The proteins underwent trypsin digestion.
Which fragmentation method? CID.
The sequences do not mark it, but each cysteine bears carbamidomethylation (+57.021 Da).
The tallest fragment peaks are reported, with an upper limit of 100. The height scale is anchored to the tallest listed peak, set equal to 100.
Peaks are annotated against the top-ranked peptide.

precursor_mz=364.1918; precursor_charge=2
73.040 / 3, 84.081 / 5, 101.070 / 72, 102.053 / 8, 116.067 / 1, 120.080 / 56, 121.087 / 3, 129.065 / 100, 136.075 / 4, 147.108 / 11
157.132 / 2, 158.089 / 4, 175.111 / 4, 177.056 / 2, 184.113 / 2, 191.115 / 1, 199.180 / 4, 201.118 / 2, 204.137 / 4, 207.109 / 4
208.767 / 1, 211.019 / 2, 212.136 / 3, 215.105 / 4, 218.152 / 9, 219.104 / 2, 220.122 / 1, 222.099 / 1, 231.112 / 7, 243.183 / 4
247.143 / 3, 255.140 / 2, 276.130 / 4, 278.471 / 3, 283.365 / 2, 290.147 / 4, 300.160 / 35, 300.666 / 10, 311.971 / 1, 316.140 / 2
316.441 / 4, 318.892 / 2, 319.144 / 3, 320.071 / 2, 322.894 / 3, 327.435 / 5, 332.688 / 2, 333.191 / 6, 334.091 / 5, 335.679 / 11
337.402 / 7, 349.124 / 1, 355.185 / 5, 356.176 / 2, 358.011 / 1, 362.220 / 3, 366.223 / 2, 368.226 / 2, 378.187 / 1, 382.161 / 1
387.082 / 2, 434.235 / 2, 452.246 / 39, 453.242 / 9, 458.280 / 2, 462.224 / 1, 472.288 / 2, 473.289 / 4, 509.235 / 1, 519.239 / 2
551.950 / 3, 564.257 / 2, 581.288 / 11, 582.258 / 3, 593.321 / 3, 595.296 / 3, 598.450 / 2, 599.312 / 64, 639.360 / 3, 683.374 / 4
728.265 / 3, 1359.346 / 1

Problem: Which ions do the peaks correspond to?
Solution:
452.246	y4
599.312	y5 +F
300.160	y5^2
335.679	y6^2 +A
129.065	b2 +GA
276.130	b3 +F
434.235	y4-H2O
101.070	a2
355.185	precursor-H2O^2
84.081	imm K-NH3
120.080	imm F

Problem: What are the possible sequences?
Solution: GAFSFAK
Match confidence: strong